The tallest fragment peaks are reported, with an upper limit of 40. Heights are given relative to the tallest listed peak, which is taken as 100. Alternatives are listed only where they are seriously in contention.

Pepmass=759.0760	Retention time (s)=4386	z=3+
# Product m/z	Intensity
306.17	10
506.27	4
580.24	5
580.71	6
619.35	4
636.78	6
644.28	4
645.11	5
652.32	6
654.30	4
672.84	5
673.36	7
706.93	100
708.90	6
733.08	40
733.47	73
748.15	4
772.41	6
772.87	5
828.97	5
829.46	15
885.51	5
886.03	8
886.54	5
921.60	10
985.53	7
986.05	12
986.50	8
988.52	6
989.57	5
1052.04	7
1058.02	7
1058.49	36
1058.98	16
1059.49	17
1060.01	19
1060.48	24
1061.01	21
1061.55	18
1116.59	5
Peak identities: 306.17 (y2) | 506.27 (y4) | 619.35 (y5) | 644.28 (b8^2) | 672.84 (b9^2) | 772.41 (b11^2) | 828.97 (b12^2) | 985.53 (b15^2) | 988.52 (y9) | 989.57 (y9 M+1) | 1116.59 (y10)
Assignment: [TMTpro]-LRQEAQEQGAQLIAEMR, fairly high, 90%
Modifications: a TMTpro tag on the N-terminus | Cleavages seen: 7 of 16 | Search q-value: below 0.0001 | Stretches of unproven order: L1-E7, A10-Q11, A14-E15, M16-R17

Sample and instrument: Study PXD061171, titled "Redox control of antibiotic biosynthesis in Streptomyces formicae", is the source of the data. Organism(s): Streptomyces formicae. The sample: material: whole-cell biomass; medium: SFM agar; time: 5 days growth. Proteolytic enzyme: trypsin. Setup: Orbitrap Eclipse, CID. Fragment tolerance: 0.5 m/z.